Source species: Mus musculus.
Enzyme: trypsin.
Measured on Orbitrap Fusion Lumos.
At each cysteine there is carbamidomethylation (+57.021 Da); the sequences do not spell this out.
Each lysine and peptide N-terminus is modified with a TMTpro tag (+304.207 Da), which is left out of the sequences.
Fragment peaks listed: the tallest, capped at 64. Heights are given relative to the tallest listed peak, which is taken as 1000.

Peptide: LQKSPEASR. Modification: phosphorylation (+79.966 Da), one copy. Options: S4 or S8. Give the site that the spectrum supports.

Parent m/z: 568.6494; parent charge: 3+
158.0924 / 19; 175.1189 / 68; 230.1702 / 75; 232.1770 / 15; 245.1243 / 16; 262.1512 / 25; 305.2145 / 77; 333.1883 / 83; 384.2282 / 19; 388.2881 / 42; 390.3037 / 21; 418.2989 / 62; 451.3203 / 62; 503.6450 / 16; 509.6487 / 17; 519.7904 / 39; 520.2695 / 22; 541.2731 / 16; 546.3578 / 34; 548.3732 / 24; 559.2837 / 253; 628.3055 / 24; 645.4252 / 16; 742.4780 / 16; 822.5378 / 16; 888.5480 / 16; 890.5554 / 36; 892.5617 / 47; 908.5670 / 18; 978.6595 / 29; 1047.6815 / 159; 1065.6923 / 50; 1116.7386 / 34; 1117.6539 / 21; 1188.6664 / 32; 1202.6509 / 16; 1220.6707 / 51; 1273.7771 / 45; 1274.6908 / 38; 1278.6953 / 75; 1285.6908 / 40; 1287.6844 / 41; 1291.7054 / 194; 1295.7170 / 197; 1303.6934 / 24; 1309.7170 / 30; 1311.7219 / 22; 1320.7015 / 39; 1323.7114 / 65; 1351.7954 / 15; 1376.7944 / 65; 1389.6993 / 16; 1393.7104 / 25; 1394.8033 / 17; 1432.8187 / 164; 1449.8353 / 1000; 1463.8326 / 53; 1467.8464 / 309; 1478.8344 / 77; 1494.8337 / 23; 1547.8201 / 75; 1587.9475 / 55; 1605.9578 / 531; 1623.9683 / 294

The peptide is LQKS[+79.9663]PEASR; the site is S4. Checked against y2 at 262.1512, y3 at 333.1883 and y5 at 559.2837: S4 fits, no fit for S8.

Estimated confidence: 0.99
Peak annotations:
175.12  y1
262.15  y2
333.19  y3
559.28  y5
418.30  b1
546.36  b2
978.66  b3
158.09  y1-NH3
245.12  y2-NH3
541.27  y5-H2O
628.31  y6-H3PO4
1188.67  y8-H3PO4
1047.68  b4-H3PO4
1273.78  b6-H3PO4
390.30  a1
305.21  cleaved tag